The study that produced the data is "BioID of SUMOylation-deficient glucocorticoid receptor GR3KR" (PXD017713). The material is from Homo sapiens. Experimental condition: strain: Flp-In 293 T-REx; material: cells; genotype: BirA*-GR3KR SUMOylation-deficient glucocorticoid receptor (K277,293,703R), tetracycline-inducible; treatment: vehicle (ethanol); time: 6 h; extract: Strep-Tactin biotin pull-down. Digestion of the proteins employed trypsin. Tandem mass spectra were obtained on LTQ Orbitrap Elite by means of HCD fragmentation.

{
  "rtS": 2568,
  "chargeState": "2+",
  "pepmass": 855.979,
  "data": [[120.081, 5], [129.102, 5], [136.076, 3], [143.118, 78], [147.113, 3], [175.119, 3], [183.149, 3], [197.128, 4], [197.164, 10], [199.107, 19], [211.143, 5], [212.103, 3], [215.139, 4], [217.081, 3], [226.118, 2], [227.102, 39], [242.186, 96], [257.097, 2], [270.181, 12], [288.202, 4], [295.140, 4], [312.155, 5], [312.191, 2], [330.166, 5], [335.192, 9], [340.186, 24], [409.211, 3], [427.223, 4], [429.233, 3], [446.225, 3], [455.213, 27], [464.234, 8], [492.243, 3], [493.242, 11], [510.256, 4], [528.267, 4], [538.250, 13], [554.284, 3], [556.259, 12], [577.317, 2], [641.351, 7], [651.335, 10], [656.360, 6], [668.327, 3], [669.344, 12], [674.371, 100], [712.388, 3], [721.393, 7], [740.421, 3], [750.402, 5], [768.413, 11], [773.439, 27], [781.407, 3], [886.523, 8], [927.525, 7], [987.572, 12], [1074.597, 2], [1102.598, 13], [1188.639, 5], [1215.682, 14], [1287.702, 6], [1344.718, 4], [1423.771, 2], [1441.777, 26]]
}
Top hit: [+57.0215]-LVPELDTIVPLESTK
Match confidence: more likely than not, 70%
Competing matches: n/a
Labelled peaks: y1 at 147.113, y3 at 335.192, y4 at 464.234, y5 at 577.317, y6 at 674.371, y7 at 773.439, y8 at 886.523, y9 at 987.572, y10 at 1102.598, y11 at 1215.682, y12 at 1344.718, y13 at 1441.777, y13^2+ at 721.393, b2 at 270.181, y1-H2O at 129.102, y4-H2O at 446.225, y6-H2O at 656.360, y13-H2O at 1423.771, y13-H2O^2+ at 712.388, a1 at 143.118, a2 at 242.186, int. PL-CO at 183.149, int. VP at 197.128, int. PE-CO at 199.107, int. PL at 211.143, int. TI at 215.139, int. DT at 217.081, int. PE at 227.102, int. LDT-H2O at 312.155, int. LDT at 330.166, int. PEL at 340.186, int. DTIV at 429.233, int. PELD at 455.213, int. PLEST at 528.267, int. PELDT at 556.259, int. PELDTI at 669.344